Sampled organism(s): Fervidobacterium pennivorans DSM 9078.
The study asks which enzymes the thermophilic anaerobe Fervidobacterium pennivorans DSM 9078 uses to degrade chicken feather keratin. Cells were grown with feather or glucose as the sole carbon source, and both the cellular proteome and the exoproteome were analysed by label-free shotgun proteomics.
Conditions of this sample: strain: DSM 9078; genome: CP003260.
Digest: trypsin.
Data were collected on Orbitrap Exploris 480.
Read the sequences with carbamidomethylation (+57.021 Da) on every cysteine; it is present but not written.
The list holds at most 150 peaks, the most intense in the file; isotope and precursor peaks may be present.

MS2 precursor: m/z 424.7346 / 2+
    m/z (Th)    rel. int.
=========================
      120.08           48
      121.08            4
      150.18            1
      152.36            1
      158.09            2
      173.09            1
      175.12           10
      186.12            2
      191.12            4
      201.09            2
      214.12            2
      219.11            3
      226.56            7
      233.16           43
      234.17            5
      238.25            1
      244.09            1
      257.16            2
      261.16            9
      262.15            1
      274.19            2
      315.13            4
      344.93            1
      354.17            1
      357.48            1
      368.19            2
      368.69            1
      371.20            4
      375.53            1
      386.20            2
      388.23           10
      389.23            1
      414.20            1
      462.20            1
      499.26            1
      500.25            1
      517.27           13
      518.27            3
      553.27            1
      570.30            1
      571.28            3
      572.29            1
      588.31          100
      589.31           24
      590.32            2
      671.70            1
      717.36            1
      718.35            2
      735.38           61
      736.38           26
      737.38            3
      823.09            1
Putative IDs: {"IFAENVR": "99%"}
Chemical formula: C38H61N11O11; Precursor error: -0.7 ppm; Share of listed intensity explained: 96%; Protein: ABC-type dipeptide transport system, periplasmic component (Ferpe_1837, H9UEE5); Position in protein: 509-515; Taxon: Fervidobacterium pennivorans; Precursor neutral mass: 847.455 Da
Ions assigned:
- Imm-F, 120.08
- Imm-F 13C, 121.08
- y1-NH3, 158.09
- int AE-CO, 173.09
- y1, 175.12
- int NV-CO, 186.12
- int FA-CO, 191.12
- int AE, 201.09
- int NV, 214.12
- int FA, 219.11
- a2, 233.16
- a2 13C, 234.17
- int EN, 244.09
- y2-NH3, 257.16
- b2, 261.16
- y2, 274.19
- int AEN, 315.13
- y6++, 368.19
- y6++ 13C, 368.69
- y3-NH3, 371.20
- y3, 388.23
- y3 13C, 389.23
- int AENV, 414.20
- int FAEN, 462.20
- y4-H2O, 499.26
- y4-NH3, 500.25
- y4, 517.27
- y4 13C, 518.27
- y5-H2O, 570.30
- y5-NH3, 571.28
- y5, 588.31
- y5 13C, 589.31
- y5 13C2, 590.32
- y6-H2O, 717.36
- y6-NH3, 718.35
- y6, 735.38
- y6 13C, 736.38
- y6 13C2, 737.38